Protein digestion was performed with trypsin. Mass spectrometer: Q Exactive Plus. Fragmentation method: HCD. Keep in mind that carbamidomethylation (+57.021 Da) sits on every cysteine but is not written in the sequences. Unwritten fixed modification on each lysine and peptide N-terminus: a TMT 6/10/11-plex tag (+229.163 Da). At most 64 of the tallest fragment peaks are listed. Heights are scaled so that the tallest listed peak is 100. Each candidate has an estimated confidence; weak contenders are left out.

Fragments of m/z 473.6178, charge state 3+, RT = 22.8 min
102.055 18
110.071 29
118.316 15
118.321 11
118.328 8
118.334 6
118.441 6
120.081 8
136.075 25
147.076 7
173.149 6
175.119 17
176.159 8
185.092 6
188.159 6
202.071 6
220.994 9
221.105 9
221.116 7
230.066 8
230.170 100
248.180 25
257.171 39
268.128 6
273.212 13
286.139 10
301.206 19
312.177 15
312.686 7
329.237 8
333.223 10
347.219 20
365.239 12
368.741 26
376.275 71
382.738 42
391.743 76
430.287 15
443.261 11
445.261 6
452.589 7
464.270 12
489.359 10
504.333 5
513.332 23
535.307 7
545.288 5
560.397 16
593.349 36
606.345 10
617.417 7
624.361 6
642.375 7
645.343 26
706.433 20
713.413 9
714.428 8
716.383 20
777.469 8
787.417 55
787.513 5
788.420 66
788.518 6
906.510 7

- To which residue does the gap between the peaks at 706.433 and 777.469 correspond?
  Measured gap 71.036 versus residue mass 71.037: a match to alanine (A).

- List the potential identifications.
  {"TVYIAEHK": 0.99}

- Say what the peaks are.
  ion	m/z
immonium E	102.055
immonium H	110.071
immonium Y	136.075
tag ion	230.170
y2++	257.171
y3-H2O++	312.686
y1	376.275
b2	430.287
y2	513.332
b3	593.349
y3-H2O	624.361
y3	642.375
b4	706.433
y4	713.413
b5	777.469
b6	906.510

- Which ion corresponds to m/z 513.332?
  m/z 513.332 is identified as y2, representing the last 2 residues (HK), charge 1+.

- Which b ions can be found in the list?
  b2, b3, b4, b5 and b6.